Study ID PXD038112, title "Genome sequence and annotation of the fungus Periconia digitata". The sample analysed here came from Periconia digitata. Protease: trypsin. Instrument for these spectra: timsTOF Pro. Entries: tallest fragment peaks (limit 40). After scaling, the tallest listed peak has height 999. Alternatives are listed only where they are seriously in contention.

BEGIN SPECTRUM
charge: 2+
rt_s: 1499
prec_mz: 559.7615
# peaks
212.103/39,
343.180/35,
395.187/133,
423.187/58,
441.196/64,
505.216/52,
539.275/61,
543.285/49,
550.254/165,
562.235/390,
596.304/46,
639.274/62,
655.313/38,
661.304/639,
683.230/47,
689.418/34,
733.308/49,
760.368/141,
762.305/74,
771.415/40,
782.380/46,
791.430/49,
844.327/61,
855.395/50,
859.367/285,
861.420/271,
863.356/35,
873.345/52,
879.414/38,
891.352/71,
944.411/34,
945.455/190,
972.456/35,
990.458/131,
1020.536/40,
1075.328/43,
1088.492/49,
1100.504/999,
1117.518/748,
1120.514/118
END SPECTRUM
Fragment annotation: 505.216 (y(3)), 562.235 (y(4)), 661.304 (y(5)), 760.368 (y(6)), 861.420 (y(7)), 990.458 (y(8)), 972.456 (y(8)-H2O), 441.196 (b(4)-NH3), 539.275 (b(5)-H2O), 596.304 (b(6)-H2O), 782.380 (b(7)-H2O)
Peptide call: QETVVGWYH (very strong)
Modified residues: none
Chemical formula: C52H71N13O15
Precursor mass error: -9.7 ppm
Matched intensity: 34%
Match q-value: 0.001
Taxon: Periconia digitata
Observed mass: 1117.508 Da
Cleavage: one end was not made by the enzyme
Order taken from the database: W7-H9